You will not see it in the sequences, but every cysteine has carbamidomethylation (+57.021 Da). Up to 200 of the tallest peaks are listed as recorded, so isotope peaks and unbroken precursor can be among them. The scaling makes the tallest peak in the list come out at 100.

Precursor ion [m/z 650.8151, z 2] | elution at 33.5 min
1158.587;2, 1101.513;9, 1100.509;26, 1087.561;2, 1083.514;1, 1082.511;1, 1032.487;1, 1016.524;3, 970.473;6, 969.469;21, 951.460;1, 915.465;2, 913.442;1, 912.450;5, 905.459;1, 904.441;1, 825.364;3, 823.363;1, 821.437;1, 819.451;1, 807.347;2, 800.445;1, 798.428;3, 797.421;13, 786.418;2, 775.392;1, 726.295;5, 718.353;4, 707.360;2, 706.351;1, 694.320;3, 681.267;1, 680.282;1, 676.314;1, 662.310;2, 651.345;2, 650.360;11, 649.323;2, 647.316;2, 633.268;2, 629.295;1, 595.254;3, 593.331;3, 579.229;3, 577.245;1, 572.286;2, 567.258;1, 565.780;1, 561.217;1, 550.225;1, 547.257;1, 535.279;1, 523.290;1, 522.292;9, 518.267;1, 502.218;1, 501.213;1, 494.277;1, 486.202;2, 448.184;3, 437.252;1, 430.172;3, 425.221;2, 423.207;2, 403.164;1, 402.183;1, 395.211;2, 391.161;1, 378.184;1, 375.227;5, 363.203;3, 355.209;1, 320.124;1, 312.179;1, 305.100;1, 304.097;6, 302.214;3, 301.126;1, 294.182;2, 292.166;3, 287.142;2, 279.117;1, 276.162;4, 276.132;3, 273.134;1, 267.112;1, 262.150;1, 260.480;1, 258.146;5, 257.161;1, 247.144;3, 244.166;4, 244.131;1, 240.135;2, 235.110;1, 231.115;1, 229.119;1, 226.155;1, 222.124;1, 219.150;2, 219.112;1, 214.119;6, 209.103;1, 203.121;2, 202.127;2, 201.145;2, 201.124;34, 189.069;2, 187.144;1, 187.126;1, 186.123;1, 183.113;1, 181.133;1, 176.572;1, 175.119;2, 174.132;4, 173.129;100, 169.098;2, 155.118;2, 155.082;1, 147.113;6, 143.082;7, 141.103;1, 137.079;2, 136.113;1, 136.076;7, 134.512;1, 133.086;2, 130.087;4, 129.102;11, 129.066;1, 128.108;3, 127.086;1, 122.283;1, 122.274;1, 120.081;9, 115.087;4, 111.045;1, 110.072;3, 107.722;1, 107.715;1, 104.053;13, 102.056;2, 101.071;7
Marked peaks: no ion series assigned
Match: no reliable match

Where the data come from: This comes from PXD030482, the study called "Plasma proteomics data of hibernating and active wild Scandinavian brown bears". Organism of origin: Ursus arctos arctos. Sample conditions: material: blood plasma (EDTA); extract: 50K MWCO filter permeate. enzyme=trypsin. The measurements used Q Exactive HF as the mass spectrometer and HCD for fragmentation.